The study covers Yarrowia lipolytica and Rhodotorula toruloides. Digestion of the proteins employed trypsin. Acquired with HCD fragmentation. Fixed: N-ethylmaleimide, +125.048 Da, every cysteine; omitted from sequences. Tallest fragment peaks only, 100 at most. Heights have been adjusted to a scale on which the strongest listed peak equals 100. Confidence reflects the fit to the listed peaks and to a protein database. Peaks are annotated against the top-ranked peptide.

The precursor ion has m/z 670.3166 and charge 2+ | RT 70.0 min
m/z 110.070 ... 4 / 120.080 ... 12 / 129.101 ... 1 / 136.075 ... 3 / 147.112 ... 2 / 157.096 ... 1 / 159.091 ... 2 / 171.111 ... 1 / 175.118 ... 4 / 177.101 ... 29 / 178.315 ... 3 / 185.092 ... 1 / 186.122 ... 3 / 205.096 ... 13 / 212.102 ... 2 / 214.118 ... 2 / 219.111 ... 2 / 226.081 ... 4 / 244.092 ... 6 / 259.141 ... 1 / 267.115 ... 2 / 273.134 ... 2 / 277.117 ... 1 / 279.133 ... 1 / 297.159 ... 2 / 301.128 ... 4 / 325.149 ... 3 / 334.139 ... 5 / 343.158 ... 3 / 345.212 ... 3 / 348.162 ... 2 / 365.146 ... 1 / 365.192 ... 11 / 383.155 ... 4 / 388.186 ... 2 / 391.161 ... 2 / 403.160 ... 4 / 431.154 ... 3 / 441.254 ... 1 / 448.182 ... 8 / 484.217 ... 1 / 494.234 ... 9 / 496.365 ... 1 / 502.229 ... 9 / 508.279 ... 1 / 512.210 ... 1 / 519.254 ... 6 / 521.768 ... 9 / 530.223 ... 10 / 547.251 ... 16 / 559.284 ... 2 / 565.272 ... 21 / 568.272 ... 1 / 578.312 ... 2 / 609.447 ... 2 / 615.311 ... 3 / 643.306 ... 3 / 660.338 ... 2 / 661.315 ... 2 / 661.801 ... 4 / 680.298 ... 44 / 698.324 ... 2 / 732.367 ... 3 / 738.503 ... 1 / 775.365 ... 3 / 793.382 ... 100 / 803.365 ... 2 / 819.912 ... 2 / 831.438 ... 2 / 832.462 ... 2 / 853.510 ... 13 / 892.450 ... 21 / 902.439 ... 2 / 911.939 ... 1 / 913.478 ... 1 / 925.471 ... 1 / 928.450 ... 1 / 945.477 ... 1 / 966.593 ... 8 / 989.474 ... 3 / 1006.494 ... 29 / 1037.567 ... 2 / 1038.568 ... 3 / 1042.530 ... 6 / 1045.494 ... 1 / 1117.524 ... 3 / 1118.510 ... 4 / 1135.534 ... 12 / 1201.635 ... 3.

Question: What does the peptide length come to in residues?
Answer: The peptide is 11 residues long.

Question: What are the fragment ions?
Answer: 175.118 y_1; 365.192 y_2; 494.234 y_3; 565.272 y_4; 680.298 y_5; 793.382 y_6; 892.450 y_7; 1006.494 y_8; 1135.534 y_9; 568.272 y_9 2+; 205.096 b_2; 334.139 b_3; 448.182 b_4; 547.251 b_5; 660.338 b_6; 775.365 b_7; 348.162 y_2-NH3; 388.186 y_6-H2O 2+; 989.474 y_8-NH3; 1117.524 y_9-H2O; 1118.510 y_9-NH3; 431.154 b_4-NH3; 530.223 b_5-NH3; 643.306 b_6-NH3; 177.101 a_2; 519.254 a_5; 661.315 precursor-H2O 2+; 661.801 precursor-NH3 2+; 186.122 int(NV-CO); 214.118 int(NV); 226.081 int(EN-H2O); 244.092 int(EN); 277.117 int(FE); 325.149 int(ENV-H2O); 343.158 int(ENV); 391.161 int(FEN); 120.080 imm(F); 159.091 imm(W)

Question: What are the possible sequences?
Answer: {"GFENVLDAEW(kyn)R": 0.90}

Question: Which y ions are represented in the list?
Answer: y1, y2, y3, y4, y5, y6, y7, y8 and y9.

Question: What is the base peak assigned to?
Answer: It is y_6 at m/z 793.382: the last 6 residues (LDAEWR), charge 1+.

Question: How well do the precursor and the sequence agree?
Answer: The error is -1.3 ppm, given a calculated m/z of 670.3175.

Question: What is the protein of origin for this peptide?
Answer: RHTO0S09e07470g1_1 (RHTO0S_09e07470g, A0A061B4D8, Rhodotorula toruloides), residues 171 to 181 (not unique: other genes encoding it, 2).